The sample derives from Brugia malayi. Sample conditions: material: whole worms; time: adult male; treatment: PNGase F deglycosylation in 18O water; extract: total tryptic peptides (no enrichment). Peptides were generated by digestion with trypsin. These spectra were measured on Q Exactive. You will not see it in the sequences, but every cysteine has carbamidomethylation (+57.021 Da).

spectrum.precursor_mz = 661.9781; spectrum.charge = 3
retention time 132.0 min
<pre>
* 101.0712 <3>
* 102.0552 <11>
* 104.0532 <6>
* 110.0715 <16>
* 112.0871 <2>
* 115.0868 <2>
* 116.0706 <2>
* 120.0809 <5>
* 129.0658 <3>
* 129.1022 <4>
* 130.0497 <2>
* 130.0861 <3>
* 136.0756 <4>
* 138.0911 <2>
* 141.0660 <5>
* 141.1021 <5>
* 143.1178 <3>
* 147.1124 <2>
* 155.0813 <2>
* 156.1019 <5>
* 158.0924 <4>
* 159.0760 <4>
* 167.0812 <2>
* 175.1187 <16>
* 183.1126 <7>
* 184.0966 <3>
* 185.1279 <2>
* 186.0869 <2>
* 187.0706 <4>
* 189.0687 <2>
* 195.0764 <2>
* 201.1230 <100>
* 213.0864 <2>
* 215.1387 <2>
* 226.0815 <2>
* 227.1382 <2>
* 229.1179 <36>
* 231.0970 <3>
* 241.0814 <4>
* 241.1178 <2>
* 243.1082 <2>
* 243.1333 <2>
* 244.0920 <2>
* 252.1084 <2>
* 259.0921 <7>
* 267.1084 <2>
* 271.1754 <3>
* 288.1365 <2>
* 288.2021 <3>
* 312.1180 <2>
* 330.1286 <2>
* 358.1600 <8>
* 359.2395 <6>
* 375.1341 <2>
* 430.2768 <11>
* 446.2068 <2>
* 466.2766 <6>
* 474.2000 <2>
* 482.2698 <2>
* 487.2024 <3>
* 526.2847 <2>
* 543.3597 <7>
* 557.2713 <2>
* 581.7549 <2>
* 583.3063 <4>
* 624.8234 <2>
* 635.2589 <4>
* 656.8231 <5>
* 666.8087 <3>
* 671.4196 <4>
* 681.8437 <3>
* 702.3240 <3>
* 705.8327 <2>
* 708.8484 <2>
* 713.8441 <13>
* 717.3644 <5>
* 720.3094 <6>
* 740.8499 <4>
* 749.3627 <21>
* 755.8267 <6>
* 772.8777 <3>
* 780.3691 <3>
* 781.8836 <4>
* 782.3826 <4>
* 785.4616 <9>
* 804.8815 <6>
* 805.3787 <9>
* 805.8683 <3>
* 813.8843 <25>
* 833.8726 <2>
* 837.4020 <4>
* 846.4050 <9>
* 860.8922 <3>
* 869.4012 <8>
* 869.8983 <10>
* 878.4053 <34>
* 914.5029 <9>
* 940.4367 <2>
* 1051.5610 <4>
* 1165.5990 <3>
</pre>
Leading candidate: DLEEANM[Oxidation]NHENQLAAIR
Posterior probability: 99%
Next best: -
Formula: C80H130N26O31S
Mass error: +0.4 ppm
Explained intensity: 76%
Cleavages seen: 15 of 16
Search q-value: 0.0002
Stretches of unproven order: D1-L2
Ions assigned:
- 101.0712: immonium Q
- 102.0552: immonium E
- 104.0532: immonium M
- 110.0715: immonium H
- 112.0871: immonium R-NH3
- 158.0924: y1-NH3
- 175.1187: y1
- 185.1279: internal LA
- 186.0869: internal AN
- 201.1230: a2
- 215.1387: internal LE-CO
- 226.0815: internal EN-H2O
- 229.1179: b2
- 231.0970: internal EE-CO
- 241.0814: internal EE-H2O
- 243.1082: internal NQ
- 243.1333: internal LE
- 244.0920: internal EN
- 252.1084: internal NH
- 259.0921: internal EE
- 267.1084: internal HE
- 271.1754: y2-NH3
- 288.2021: y2
- 312.1180: internal EEA-H2O
- 330.1286: internal EEA
- 358.1600: b3
- 359.2395: y3
- 430.2768: y4
- 487.2024: b4
- 526.2847: y9++
- 543.3597: y5
- 583.3063: y10++
- 624.8234: y11-CH4SO++
- 656.8231: y11++
- 671.4196: y6
- 681.8437: y12-CH4SO++
- 713.8441: y12++
- 717.3644: y13-CH4SO++
- 740.8499: y13-NH3++
- 749.3627: y13++
- 781.8836: y14-CH4SO++
- 782.3826: y14-CH4SO++ M+1
- 785.4616: y7
- 804.8815: y14-H2O++
- 805.3787: y14-NH3++
- 813.8843: y14++
- 846.4050: y15-CH4SO++
- 869.4012: y15-H2O++
- 869.8983: y15-NH3++
- 878.4053: y15++
- 914.5029: y8
- 1051.5610: y9
- 1165.5990: y10